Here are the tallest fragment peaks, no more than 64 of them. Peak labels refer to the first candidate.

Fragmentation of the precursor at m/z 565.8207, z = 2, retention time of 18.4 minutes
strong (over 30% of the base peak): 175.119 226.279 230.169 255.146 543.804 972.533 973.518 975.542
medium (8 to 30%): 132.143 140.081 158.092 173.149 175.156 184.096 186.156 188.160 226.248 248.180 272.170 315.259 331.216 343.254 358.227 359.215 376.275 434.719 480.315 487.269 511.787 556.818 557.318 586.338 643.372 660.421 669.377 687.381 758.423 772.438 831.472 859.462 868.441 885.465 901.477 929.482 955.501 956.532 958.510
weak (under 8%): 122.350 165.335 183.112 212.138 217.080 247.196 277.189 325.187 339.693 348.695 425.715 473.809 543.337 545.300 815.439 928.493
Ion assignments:
| m/z | ion |
|---|---|
| 175.119 | y1 +R |
| 272.170 | y2 +P |
| 545.300 | y5 +TAT |
| 772.438 | y7 +QV |
| 359.215 | b1 +[TMT6plex]-E |
| 487.269 | b2 +Q |
| 586.338 | b3 +V |
| 687.381 | b4 +T |
| 758.423 | b5 +A |
| 859.462 | b6 +T |
| 956.532 | b7 +P |
| 158.092 | y1-NH3 |
| 255.146 | y2-NH3 |
| 669.377 | b4-H2O |
| 331.216 | a1 |
| 831.472 | a6 |
| 556.818 | p-H2O^2 |
| 557.318 | p-NH3^2 |
| 230.169 | intact tag |
Best hit: [TMT6plex]-EQVTATPR (99%)
Modifications: a TMT 6/10/11-plex tag on the N-terminus | Elemental formula: C45[13C]4H84N13[15N]O16 | Precursor mass error: -2.3 ppm | Intensity explained: 42% | Cleavages seen: 7 of 7 | Protein: Cytoskeleton-associated protein 2-like (CKAP2L, Q8IYA6) | Position in protein: 643-650 | Species: Homo sapiens | Neutral mass: 1129.627 Da

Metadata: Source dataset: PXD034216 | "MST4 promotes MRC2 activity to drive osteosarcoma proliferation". The sample was obtained from Homo sapiens. Experimental condition: strain: SaOS-2; material: osteosarcoma cells; tmt mix: MST4 overexpression and empty vector control, three replicates each. Proteins were proteolysed with trypsin. How were the spectra acquired? On Orbitrap Fusion, using HCD.